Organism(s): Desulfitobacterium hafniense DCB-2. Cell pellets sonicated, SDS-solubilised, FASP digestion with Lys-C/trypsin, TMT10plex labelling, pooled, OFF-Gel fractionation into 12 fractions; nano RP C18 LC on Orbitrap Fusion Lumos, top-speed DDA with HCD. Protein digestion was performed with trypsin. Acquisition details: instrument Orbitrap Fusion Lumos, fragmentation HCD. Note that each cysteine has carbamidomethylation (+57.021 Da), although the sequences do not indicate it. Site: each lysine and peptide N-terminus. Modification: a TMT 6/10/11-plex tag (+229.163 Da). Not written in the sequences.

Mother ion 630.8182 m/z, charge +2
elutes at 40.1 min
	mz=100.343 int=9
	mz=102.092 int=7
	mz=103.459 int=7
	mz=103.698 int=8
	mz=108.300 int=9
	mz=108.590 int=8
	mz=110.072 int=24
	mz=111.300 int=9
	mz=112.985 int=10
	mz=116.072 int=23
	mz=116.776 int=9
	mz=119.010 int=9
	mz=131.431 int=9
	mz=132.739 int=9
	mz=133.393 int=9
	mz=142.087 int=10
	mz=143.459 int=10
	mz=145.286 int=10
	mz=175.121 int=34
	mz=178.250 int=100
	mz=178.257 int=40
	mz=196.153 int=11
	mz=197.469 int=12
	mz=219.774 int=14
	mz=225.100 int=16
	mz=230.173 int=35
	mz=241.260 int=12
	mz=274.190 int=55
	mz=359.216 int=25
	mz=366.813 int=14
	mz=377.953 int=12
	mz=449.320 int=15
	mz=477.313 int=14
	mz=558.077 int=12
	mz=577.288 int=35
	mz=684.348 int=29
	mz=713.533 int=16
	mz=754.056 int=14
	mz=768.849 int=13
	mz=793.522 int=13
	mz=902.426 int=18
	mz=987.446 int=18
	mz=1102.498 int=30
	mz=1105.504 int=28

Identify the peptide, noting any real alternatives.
1. EW(diox)SHGEVR, probability 90%

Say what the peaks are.
- immonium H, 110.072
- y1, 175.121
- intact tag, 230.173
- y2, 274.190
- b1, 359.216
- b2, 577.288
- y6, 684.348
- y7, 902.426
- b6, 987.446

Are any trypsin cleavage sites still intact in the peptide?
No.

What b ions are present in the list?
b1, b2 and b6.

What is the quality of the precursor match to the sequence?
By calculation the m/z is 630.8122, which means an error of +9.6 ppm.